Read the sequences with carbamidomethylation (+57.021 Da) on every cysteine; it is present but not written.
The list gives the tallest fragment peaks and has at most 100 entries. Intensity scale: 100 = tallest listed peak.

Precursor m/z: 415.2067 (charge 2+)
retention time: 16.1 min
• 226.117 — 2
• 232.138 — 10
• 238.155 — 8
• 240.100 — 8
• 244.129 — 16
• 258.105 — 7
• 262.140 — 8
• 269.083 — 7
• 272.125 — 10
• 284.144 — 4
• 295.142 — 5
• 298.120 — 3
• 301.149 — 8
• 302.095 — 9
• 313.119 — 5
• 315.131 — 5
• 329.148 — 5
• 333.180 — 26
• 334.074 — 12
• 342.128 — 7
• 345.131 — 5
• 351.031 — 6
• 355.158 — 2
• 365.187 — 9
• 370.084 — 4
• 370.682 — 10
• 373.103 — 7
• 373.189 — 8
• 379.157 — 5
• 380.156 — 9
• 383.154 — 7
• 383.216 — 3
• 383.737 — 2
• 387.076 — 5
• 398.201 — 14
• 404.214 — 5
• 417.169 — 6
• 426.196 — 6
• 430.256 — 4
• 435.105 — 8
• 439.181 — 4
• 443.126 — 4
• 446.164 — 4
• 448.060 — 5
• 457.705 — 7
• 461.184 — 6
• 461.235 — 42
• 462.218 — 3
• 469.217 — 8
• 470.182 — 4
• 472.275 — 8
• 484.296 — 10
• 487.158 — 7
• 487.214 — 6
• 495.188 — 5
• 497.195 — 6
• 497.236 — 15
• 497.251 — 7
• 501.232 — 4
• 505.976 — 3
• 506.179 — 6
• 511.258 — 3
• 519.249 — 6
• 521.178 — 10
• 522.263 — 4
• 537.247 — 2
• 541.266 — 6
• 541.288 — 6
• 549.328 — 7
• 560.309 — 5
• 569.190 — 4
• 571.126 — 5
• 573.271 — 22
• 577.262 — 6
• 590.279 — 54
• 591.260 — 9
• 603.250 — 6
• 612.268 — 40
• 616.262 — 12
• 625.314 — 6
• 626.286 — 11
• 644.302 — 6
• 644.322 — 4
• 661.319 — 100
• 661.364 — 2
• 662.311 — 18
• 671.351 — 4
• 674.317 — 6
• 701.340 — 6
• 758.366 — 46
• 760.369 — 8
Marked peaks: 262.14 (y2 +DK); 333.18 (y3 +A); 404.21 (y4 +A); 461.24 (y5 +G); 590.28 (y6 +E); 661.32 (y7 +A); 758.37 (y8 +P); 426.20 (b5); 497.24 (b6 +A); 244.13 (y2-H2O); 370.68 (y8-H2O++); 398.20 (a5); 315.13 (internal GAAD); 329.15 (internal AEGA)
First choice: APAEGAADK
Match probability: 99%
Not ruled out: none in contention
PTMs: none
Elemental formula: C34H56N10O14
Calculated monoisotopic mass: 828.3977 Da
Precursor error: +1.3 ppm
Explained intensity: 40%
Cleavages seen: 7 of 8
Species: Caulobacter vibrioides
Neutral mass: 828.399 Da
Peptide ends: one end was not made by the enzyme

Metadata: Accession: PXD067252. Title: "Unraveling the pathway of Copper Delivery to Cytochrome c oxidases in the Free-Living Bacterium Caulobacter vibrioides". Derived from Caulobacter vibrioides NA1000. Digestion protease: trypsin. Instrument = timsTOF Pro.